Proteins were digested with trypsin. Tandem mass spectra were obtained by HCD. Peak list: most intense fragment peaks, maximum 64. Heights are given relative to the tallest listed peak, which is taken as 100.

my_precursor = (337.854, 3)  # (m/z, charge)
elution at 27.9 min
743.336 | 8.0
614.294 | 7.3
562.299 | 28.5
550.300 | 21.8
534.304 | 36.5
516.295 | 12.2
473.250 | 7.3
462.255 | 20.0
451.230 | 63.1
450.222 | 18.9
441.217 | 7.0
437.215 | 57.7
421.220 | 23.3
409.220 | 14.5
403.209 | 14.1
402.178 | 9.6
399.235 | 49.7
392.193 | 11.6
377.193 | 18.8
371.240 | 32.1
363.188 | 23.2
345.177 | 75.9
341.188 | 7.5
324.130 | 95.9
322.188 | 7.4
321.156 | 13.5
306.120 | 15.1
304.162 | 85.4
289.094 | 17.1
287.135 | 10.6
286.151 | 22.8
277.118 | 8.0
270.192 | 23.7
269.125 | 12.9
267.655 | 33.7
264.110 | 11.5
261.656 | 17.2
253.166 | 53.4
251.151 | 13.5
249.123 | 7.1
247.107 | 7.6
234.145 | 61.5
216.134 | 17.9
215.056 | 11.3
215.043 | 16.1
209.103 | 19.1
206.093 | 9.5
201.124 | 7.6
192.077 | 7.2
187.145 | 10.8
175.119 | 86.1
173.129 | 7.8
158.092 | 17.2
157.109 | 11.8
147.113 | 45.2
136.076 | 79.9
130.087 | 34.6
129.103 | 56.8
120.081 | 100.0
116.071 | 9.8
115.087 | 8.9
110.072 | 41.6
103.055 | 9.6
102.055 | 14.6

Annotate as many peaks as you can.
* 147.11 = y1 +K
* 234.15 = y2 +S
* 363.19 = y3 +E
* 462.26 = y4 +V
* 324.13 = b3 +DAH
* 437.22 = b4 +L
* 550.30 = b5 +L
* 129.10 = y1-H2O
* 130.09 = y1-NH3
* 216.13 = y2-H2O
* 345.18 = y3-H2O
* 306.12 = b3-H2O
* 409.22 = a4
* 322.19 = int(AHL)
* 102.06 = imm(E)
* 110.07 = imm(H)

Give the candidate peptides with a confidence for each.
{"DAHLLVESK": "99%"}

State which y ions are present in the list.
y1, y2, y3 and y4.

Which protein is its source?
Leucine-rich PPR motif-containing protein, mitochondrial (LRPPRC, P42704, Homo sapiens), residues 641 to 649.